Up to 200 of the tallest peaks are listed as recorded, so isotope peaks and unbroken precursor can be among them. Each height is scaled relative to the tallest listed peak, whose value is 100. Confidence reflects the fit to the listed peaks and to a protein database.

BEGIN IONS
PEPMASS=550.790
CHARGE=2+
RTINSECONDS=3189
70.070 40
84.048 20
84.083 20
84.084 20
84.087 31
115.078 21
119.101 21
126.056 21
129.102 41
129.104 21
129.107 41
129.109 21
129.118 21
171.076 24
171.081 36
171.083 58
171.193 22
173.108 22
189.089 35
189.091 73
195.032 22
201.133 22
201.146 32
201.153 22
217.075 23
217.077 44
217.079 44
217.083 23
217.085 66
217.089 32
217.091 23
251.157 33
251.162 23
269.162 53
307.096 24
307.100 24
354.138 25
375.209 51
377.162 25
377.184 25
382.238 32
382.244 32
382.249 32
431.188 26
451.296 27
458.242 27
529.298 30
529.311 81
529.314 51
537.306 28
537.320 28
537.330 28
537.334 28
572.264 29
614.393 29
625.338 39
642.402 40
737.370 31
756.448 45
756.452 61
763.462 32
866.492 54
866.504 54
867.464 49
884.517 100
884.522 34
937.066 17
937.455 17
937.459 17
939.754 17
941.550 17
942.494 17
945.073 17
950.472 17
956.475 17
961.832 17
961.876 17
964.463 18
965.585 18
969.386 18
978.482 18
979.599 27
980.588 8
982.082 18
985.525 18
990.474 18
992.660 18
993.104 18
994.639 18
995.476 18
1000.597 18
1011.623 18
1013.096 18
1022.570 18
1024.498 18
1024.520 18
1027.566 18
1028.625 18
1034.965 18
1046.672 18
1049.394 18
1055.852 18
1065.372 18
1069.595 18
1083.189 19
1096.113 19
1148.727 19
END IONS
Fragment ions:
- 269.162: y2 +HI
- 382.244: y3 +L
- 529.314: y4 +F
- 642.402: y5 +L
- 756.448: y6 +N
- 884.517: y7 +Q
- 217.083: b2 +SE
- 572.264: b5 +QNL
- 867.464: y7-17
- 189.089: a2
Proposed peptide: SEQNLFLHI (good)
Mods: none
Calculated mass: 1099.5662 Da
Matched intensity: 15%
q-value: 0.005
Source protein: Zinc finger protein 407 (ZNF407, Q9C0G0)
Position in protein: 1497-1505
Stretches of unproven order: S1-E2, H8-I9

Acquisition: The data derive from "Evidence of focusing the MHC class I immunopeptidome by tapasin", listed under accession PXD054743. The sample comes from Homo sapiens. The study asks whether the peptide-editing chaperone tapasin focuses the MHC class I peptide repertoire toward high-affinity ligands. MHC class I peptides were eluted from 721.220 cells engineered to express tapasin and one of three closely related allomorphs: HLA-B*44:02 (tapasin dependent), HLA-B*44:05 (tapasin independent) or HLA-B*44:05 W147A (tapasin dependent). The peptides of each line were fractionated into pools and analysed by mass spectrometry. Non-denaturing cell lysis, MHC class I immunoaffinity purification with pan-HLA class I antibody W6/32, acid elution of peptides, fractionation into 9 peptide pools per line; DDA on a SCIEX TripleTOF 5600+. Recorded for this sample: strain: LCL 721.220; material: B-lymphoblast cell line; genotype: HLA-B*44:02 with tapasin; extract: MHC class I immunoaffinity purified peptides, acid eluted; fraction: 8. Measurement was carried out with no protease digestion. Recorded on TripleTOF 5600.